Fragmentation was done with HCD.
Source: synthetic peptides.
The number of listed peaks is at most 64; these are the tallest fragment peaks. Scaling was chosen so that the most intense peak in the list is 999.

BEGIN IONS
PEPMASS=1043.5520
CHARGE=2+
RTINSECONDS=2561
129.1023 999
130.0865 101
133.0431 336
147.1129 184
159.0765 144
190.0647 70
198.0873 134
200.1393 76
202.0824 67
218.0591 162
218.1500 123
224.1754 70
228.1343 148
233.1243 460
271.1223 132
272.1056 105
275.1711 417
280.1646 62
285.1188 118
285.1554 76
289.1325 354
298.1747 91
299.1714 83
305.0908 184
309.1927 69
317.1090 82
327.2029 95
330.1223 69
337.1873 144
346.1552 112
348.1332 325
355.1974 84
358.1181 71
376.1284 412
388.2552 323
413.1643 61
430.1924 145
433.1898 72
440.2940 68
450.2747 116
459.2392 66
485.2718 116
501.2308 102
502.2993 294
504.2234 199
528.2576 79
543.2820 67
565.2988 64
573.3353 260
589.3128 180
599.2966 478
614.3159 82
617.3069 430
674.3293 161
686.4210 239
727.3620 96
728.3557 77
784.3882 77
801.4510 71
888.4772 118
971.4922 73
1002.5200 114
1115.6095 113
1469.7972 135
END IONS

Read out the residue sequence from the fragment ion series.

The neutral mass is 2085.089 Da for the 2+ precursor at m/z 1043.5520.

The y series goes from the C-terminus, and its starting value is water plus a proton (19.018):
y1 147.1129: +128.0951 = K
y2 218.1500: +71.0371 = A
y3 275.1711: +57.0211 = G
y4 388.2552: +113.0841 = L/I
y5 502.2993: +114.0441 = N
y6 573.3353: +71.0360 = A
y7 686.4210: +113.0857 = L/I
y8 801.4510: +115.0300 = D
y9 888.4772: +87.0262 = S
y10 1002.5200: +114.0428 = N
y11 1115.6095: +113.0895 = L/I
y ion 1469.7972: +354.1877 = a stretch that the mass alone does not identify
From the final y ion to the full peptide (MH+): 616.30 = a stretch that the mass alone does not identify

b-ion series, N-terminus onward, starting at 1.007 (a proton):
b2 159.0765: +158.0692 = a mass that would fit A + S, or G + T
b4 376.1284: +217.0519 = a mass that would fit C(+57.02) + G
b5 504.2234: +128.0950 = K
b6 617.3069: +113.0835 = L/I
b7 674.3293: +57.0224 = G
b ion 971.4922: +297.1629 = a stretch that the mass alone does not identify

Combined: <gap 158.0692><gap 217.0519>KLG<gap 297.1629>LNSDLANLGAK. These steps give only the mass of each gap. L stands for leucine or isoleucine, which have the same mass.

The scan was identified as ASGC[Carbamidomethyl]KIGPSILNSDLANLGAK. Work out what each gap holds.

158.0692: AS, 158.069 by calculation
217.0519: GC[Carbamidomethyl], 217.052 by calculation
297.1629: PSI, 297.169 by calculation
Its calculated mass is 2085.089 Da, and the precursor gives 2085.089.

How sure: 99%
Peak identities:
y1-H2O: 129.1023
y1-NH3: 130.0865
immonium C(cam): 133.0431
y1: 147.1129
b2: 159.0765
internal GC[Carbamidomethyl]-CO: 190.0647
b3-H2O: 198.0873
y2-H2O: 200.1393
internal NS: 202.0824
internal GC[Carbamidomethyl]: 218.0591
y2: 218.1500
internal LN: 228.1343
y3: 275.1711
internal PSI-H2O: 280.1646
internal NLG: 285.1554
internal C[Carbamidomethyl]K: 289.1325
internal PSI: 298.1747
internal LAN: 299.1714
internal SGC[Carbamidomethyl]: 305.0908
internal NSD: 317.1090
internal GC[Carbamidomethyl]K: 346.1552
a4: 348.1332
internal IGPS: 355.1974
b4-H2O: 358.1181
b4: 376.1284
y4: 388.2552
internal LNSD: 430.1924
internal SGC[Carbamidomethyl]K: 433.1898
internal GC[Carbamidomethyl]KI: 459.2392
y5-NH3: 485.2718
y5: 502.2993
b5: 504.2234
y6: 573.3353
a6: 589.3128
b6-H2O: 599.2966
b6: 617.3069
b7: 674.3293
y7: 686.4210
b16-NH3++: 784.3882
y8: 801.4510
y9: 888.4772
b10: 971.4922
y10: 1002.5200
y11: 1115.6095
y15: 1469.7972